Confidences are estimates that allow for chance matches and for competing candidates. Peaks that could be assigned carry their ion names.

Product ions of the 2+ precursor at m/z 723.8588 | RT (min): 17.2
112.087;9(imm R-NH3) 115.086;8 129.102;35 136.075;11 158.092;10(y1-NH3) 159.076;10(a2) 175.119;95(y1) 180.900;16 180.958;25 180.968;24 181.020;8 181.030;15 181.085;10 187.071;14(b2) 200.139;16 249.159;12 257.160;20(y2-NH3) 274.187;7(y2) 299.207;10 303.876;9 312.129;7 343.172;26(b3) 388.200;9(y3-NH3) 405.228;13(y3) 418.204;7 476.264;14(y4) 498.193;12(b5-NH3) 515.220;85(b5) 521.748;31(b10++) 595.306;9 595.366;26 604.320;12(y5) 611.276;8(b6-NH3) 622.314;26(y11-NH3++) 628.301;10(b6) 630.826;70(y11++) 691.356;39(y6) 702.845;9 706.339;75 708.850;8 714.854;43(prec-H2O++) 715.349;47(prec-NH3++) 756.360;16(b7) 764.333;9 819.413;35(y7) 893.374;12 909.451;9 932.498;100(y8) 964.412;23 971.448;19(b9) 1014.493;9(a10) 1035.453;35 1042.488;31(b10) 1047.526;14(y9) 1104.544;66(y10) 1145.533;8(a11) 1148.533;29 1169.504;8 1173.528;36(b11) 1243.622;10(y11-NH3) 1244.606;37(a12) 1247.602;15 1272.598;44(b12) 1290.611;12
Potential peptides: {"GERGDLQSQAMVR": 0.99}
Modified residues: none; Formula: C57H99N21O21S; Precursor error: -1.0 ppm; Backbone bonds with an ion: 11 of 12; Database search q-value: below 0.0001; Organism: Homo sapiens; Residues whose order the peaks leave open: G1-E2

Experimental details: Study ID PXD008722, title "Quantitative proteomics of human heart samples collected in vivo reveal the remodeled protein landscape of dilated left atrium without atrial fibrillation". The analysed material came from Homo sapiens. The sample: material: right atrium biopsy; clinical group: mitral valve regurgitation; fraction: 6. Digestion protease: trypsin. Mass spectrometer: Q Exactive. Fragmentation method: HCD.